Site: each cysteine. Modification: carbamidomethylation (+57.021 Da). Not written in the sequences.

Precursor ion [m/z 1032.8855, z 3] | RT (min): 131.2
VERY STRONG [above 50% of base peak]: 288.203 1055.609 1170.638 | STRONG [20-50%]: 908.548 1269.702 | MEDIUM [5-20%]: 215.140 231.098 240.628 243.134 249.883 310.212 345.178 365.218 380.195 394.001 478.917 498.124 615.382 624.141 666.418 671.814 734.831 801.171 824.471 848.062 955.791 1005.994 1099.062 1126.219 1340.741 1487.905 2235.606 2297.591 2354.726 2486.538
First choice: EIPVISVVAIMGTTEESAVDPLTEVLN(deam)IR
P(correct): 0.90
Precursor error: +1.1 ppm
Explained intensity: 63%
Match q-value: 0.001
Observed mass: 3095.635 Da
Ion assignments:
- 215.140: a2
- 231.098: internal TE
- 243.134: b2
- 288.203: y2
- 310.212: internal IPV
- 615.382: y5
- 908.548: b9
- 1055.609: y9
- 1170.638: y10
- 1269.702: y11
- 1340.741: y12

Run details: Proteins were subjected to digestion with trypsin. The data come from Q Exactive.